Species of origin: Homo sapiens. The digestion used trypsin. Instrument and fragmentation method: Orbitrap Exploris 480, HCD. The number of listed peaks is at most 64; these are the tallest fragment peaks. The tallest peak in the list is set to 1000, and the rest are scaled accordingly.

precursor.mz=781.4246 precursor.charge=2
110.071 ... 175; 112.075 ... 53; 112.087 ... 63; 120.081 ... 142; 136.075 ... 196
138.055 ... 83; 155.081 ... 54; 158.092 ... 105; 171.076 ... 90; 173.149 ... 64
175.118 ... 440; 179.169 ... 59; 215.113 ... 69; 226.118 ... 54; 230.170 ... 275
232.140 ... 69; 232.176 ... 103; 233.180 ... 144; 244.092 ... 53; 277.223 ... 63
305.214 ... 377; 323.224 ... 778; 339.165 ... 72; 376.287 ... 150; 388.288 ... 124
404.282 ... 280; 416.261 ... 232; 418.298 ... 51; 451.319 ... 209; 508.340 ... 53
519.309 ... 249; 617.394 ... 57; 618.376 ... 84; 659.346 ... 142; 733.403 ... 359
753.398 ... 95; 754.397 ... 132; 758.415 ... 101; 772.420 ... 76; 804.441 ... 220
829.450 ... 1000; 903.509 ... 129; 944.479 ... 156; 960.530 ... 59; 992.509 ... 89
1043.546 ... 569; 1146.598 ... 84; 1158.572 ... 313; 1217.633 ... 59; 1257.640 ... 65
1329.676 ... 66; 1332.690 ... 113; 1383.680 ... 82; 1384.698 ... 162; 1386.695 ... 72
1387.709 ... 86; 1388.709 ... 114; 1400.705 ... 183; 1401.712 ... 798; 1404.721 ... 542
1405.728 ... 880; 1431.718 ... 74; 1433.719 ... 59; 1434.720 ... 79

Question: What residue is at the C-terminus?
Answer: Residue: arginine (R).

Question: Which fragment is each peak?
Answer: imm. R-NH3 (112.09) | y1-NH3 (158.09) | y1 (175.12) | y2-NH3 (215.11) | y2 (232.14) | internal GGE (244.09) | cleaved tag (305.21) | a1 (376.29) | b1 (404.28) | y4 (416.26) | b2 (519.31) | b3 (618.38) | y7 (659.35) | b4 (733.40) | y8 (758.42) | precursor-H2O^2+ (772.42) | b5 (804.44) | y9 (829.45) | b6 (903.51) | y10 (944.48) | b7 (960.53) | y11 (1043.55) | b9 (1146.60) | y12 (1158.57) | b10 (1217.63)

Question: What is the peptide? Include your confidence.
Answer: (tmtpro)-VN(deam)VDAVGGEALGR (0.99)

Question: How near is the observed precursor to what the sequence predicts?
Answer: The theoretical value, m/z 781.4289, yields a relative error of -5.5 ppm.

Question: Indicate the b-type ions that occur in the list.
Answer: b1, b2, b3, b4, b5, b6, b7, b9 and b10.

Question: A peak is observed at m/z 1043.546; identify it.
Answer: Assignment for m/z 1043.546: y11, i.e. the last 11 residues (VDAVGGEALGR), charge 1+.

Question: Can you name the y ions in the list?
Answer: y1, y2, y4, y7, y8, y9, y10, y11 and y12.